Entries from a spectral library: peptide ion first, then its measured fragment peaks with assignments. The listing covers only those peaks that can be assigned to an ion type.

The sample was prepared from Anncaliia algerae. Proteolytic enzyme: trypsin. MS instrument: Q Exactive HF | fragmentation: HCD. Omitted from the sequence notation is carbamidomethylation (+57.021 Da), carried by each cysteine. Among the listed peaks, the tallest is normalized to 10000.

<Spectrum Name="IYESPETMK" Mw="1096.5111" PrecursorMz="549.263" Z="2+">
<productMz>129.1022 130.0863 136.0756 147.1127 249.1594 277.1546 278.1537 310.1408 328.1521 379.2006 605.2953 692.3303 803.3637 821.3710 984.4354</productMz>
<intensity>7721 2438 10000 4856 9482 2006 1131 1099 1130 1961 4211 3340 1249 4849 2543</intensity>
<ion>"y1-H2O+" "y1-NH3+" "imm. Y" "y1+" "a2+" "b2+" "y2+" "int PET-H2O" "int PET" "y3+" "y5+" "y6+" "y7-H2O+" "y7+" "y8+"</ion>
</Spectrum>
Match confidence: near certain

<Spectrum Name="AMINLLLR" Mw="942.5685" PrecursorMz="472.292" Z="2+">
<productMz>175.0898 175.1191 203.0851 228.1358 288.2014 401.2856 514.3701 611.3953 628.4099 741.4959</productMz>
<intensity>8039 2554 4838 1934 1653 2298 3267 1279 7805 10000</intensity>
<ion>"a2+" "y1+" "b2+" "int IN" "y2+" "y3+" "y4+" "y5-NH3+" "y5+" "y6+"</ion>
</Spectrum>
Match confidence: near certain